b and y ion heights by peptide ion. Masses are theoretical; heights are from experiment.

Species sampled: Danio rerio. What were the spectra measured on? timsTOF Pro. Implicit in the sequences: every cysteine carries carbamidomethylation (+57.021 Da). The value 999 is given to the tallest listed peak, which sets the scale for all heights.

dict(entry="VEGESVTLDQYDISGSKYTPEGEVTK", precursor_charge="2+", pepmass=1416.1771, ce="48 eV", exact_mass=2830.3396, msms=[(759.388,999,"y7"),(415.182,906,"b4"),(1382.680,767,"y13"),(930.441,441,"b9"),(533.293,256,"y5"),(601.283,209,"b6")])

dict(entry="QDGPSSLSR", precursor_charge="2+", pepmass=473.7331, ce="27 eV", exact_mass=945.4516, msms=[(703.373,999,"y7"),(549.299,466,"y5"),(646.352,380,"y6"),(375.235,352,"y3"),(818.400,247,"y8"),(462.267,86,"y4")])

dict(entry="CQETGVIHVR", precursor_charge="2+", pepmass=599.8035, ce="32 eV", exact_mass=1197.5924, msms=[(781.468,999,"y7"),(411.246,829,"y3"),(680.420,624,"y6"),(289.096,509,"b2"),(576.208,504,"b5"),(418.139,500,"b3"),(910.510,490,"y8"),(524.330,425,"y4"),(519.187,325,"b4"),(623.399,250,"y5"),(675.277,220,"b6"),(274.187,190,"y2"),(788.361,165,"b7"),(925.420,125,"b8"),(1038.569,120,"y9")])

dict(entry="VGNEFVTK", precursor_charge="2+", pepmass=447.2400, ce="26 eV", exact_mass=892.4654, msms=[(794.404,999,"y7"),(737.383,401,"y6"),(347.229,287,"y3"),(623.340,256,"y5"),(547.251,176,"b5"),(400.183,129,"b4"),(271.140,94,"b3"),(248.160,71,"y2"),(747.367,47,"b7"),(646.320,44,"b6"),(494.297,16,"y4")])

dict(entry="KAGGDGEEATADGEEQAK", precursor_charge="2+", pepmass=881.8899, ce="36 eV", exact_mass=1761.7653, msms=[(661.315,999,"y6"),(429.209,799,"b5"),(815.353,777,"b9"),(475.251,644,"y4"),(776.342,599,"y7"),(615.273,266,"b7"),(1277.549,200,"y12")])

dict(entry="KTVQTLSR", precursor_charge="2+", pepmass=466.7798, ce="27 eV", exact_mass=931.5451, msms=[(703.410,999,"y6"),(804.457,846,"y7"),(476.283,533,"y4"),(604.341,441,"y5"),(558.325,123,"b5"),(375.235,96,"y3"),(262.151,94,"y2"),(230.150,88,"b2"),(671.409,80,"b6"),(329.218,71,"b3"),(758.441,69,"b7"),(457.277,51,"b4")])

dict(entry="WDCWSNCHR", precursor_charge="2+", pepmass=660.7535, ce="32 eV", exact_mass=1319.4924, msms=[(673.283,999,"y5"),(859.363,698,"y6"),(586.251,674,"y4"),(472.209,650,"y3"),(1134.420,566,"y8"),(1019.393,325,"y7"),(462.144,277,"b3"),(312.178,265,"y2"),(302.114,156,"b2"),(648.224,108,"b4")])

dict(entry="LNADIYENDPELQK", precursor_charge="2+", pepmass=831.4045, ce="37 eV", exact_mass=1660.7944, msms=[(527.282,999,"b5"),(388.255,954,"y3"),(414.198,636,"b4"),(729.378,590,"y6"),(275.171,522,"y2"),(614.351,488,"y5"),(690.346,420,"b6"),(819.388,397,"b7"),(972.463,375,"y8"),(299.171,352,"b3"),(1135.527,318,"y9"),(843.421,295,"y7"),(228.134,284,"b2"),(517.298,284,"y4"),(1274.554,238,"b11"),(1248.611,125,"y10")])

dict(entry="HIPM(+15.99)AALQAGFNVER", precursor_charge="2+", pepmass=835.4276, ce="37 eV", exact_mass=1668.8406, msms=[(1419.705,999,"y13"),(495.238,799,"b4"),(792.400,799,"y7"),(920.458,746,"y8"),(1175.617,693,"y11"),(1104.580,626,"y10"),(721.363,613,"y6"),(1033.542,573,"y9"),(637.313,493,"b6"),(949.492,466,"b9"),(403.230,453,"y3"),(251.150,413,"b2"),(878.455,373,"b8"),(517.273,320,"y4"),(566.276,306,"b5"),(750.397,293,"b7"),(304.162,280,"y2"),(1322.652,266,"y12"),(1532.789,133,"y14")])

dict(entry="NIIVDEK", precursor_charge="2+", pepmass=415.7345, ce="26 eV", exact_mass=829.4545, msms=[(603.335,999,"y5"),(391.182,981,"y3"),(490.251,571,"y4"),(276.155,278,"y2"),(716.419,108,"y6"),(341.218,30,"b3")])

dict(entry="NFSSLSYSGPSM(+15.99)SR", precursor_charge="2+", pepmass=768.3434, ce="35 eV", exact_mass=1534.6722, msms=[(262.119,999,"b2"),(737.325,929,"y7"),(349.151,911,"b3"),(636.299,859,"b6"),(549.267,806,"b5"),(1187.536,789,"y11"),(593.271,579,"y5"),(900.388,579,"y8"),(496.218,508,"y4"),(650.293,491,"y6"),(1127.500,473,"b11"),(409.186,403,"y3"),(262.151,386,"y2"),(436.183,175,"b4"),(987.420,175,"y9")])